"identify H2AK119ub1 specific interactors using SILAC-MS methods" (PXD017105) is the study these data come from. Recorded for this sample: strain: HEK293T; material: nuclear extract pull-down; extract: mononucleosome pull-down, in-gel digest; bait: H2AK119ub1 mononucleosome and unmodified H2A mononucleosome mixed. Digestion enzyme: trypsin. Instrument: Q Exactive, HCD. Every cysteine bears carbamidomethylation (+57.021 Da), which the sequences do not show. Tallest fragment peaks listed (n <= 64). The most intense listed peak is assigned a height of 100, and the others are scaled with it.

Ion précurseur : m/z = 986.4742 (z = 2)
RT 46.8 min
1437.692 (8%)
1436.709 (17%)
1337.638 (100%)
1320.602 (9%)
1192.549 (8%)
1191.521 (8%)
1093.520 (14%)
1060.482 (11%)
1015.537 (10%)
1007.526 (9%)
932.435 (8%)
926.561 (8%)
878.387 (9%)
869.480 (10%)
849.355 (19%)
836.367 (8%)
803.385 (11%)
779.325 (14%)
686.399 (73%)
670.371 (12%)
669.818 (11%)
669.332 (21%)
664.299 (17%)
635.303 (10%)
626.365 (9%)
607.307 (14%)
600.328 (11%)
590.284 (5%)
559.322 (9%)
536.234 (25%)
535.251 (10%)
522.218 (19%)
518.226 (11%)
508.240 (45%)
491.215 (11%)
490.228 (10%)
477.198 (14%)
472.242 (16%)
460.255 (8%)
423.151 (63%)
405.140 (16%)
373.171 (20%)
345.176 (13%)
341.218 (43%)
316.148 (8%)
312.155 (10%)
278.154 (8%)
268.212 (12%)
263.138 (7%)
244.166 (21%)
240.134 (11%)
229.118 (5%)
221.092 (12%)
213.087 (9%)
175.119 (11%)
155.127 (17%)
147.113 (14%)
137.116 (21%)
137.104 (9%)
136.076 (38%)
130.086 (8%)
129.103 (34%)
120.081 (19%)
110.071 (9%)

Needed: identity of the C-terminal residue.
K, lysine.

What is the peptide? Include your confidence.
1. YGSDIVPFSKVDEEQMK: 99%

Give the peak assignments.
147.113 -> y1 +K | 278.154 -> y2 +M | 535.251 -> y4 +EQ | 664.299 -> y5 +E | 779.325 -> y6 +D | 878.387 -> y7 +V | 1093.520 -> y9 +SK | 1337.638 -> y11 +PF | 669.332 -> y11^2 | 1436.709 -> y12 +V | 221.092 -> b2 +YG | 423.151 -> b4 +SD | 536.234 -> b5 +I | 635.303 -> b6 +V | 1437.692 -> b13 | 129.103 -> y1-H2O | 130.086 -> y1-NH3 | 1320.602 -> y11-NH3 | 405.140 -> b4-H2O | 518.226 -> b5-H2O | 508.240 -> a5 | 607.307 -> a6 | 229.118 -> internal DI | 316.148 -> internal SDI | 373.171 -> internal GSDI | 460.255 -> internal PFSK | 472.242 -> internal KVDE | 559.322 -> internal PFSKV | 120.081 -> Imm-F | 136.076 -> Imm-Y